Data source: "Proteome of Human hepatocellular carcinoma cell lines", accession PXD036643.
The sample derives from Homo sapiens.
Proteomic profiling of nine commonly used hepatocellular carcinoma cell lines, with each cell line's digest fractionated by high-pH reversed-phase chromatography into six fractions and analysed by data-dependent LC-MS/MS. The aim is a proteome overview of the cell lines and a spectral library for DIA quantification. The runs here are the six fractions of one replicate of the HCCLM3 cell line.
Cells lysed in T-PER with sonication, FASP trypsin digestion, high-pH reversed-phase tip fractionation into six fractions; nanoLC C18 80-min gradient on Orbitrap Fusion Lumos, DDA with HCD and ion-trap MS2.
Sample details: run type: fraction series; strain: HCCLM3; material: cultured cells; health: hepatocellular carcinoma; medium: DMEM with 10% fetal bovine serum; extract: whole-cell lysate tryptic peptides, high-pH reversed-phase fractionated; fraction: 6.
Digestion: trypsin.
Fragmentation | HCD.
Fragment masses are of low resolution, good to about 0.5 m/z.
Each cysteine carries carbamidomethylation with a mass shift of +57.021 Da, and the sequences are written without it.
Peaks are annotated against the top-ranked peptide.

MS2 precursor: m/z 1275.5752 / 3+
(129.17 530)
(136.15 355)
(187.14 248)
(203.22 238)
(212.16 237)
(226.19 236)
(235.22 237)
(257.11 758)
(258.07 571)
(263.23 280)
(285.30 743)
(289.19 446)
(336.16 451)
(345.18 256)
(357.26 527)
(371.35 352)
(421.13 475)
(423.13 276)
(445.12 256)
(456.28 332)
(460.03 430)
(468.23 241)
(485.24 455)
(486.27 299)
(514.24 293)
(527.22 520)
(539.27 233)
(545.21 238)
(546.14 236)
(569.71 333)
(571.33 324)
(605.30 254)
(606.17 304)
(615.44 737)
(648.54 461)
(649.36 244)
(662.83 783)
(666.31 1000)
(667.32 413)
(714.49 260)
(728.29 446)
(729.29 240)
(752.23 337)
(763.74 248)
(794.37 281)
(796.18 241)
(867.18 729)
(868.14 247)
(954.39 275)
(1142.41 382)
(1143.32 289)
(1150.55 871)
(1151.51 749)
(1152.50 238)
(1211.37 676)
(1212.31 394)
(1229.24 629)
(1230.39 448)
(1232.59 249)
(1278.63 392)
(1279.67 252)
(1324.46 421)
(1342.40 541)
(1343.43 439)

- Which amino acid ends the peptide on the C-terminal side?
  Lysine, written K.

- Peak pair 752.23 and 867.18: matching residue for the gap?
  The difference is 114.95, which corresponds to aspartate (D), residue mass 115.03.

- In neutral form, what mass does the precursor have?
  3823.704 Da = 3 × (m/z − 1.00728).

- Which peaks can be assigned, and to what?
  136.15 → Imm-Y
257.11 → a2
285.30 → y4++
445.12 → b3
514.24 → b7++
527.22 → y8++
605.30 → b4
615.44 → b9++
666.31 → y5
667.32 → y5 isotope
728.29 → b11++
752.23 → b5
763.74 → b12++
794.37 → y6
867.18 → b6
868.14 → b6 isotope
954.39 → y7
1142.41 → b8
1143.32 → b8 isotope
1150.55 → y9
1151.51 → y9 isotope
1211.37 → b9-H2O
1212.31 → b9-H2O isotope
1229.24 → b9
1230.39 → b9 isotope
1278.63 → y10
1279.67 → y10 isotope
1324.46 → b10-H2O
1342.40 → b10 or y23++

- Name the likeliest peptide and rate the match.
  1. HFCCFDCDSILAGEIYVMVNDKPVCKPCYVK (99%)